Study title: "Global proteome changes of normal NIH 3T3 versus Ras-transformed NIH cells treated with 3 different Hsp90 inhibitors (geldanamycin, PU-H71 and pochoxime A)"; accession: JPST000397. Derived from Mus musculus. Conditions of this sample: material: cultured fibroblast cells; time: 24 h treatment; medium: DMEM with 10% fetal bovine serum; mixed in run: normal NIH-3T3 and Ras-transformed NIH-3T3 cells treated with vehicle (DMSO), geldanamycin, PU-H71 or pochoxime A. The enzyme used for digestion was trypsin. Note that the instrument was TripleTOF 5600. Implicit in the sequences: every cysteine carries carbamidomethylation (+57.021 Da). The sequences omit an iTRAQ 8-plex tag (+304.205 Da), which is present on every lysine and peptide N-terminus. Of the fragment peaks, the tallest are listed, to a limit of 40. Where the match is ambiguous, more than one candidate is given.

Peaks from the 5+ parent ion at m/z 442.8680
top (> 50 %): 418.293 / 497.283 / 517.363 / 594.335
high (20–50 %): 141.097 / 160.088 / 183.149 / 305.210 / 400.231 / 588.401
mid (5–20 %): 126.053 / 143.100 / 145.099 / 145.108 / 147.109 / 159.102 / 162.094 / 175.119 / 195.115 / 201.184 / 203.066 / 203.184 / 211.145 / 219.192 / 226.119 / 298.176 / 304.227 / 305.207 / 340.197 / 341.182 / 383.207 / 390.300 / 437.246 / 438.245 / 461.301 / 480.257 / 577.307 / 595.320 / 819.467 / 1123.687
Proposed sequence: IVAPISDSPKPPPQR
P(correct): 99%
Competing matches: n/a
PTMs: only the fixed ones
Elemental formula: C86[13C]14H168N26[15N]2O27
Monoisotopic mass: 2209.3044 Da
Matched intensity: 69%
Backbone bonds with an ion: 8 of 14
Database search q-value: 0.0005
From protein: 6-phosphogluconolactonase (Pgls, Q9CQ60)
Taxon: Mus musculus
Observed mass: 2209.304 Da
Fragment ions: [(175.119, "y(1)"), (400.231, "y(3)"), (497.283, "y(4)"), (594.335, "y(5)"), (1123.687, "y(7)"), (418.293, "b(1)"), (517.363, "b(2)"), (588.401, "b(3)"), (383.207, "y(3)-17"), (480.257, "y(4)-17"), (577.307, "y(5)-17"), (390.300, "a(1)"), (183.149, "int(PI-28)"), (203.066, "int(SD)"), (211.145, "int(PI)"), (226.119, "int(PQ)"), (298.176, "int(PIS)"), (305.210, "intact tag")]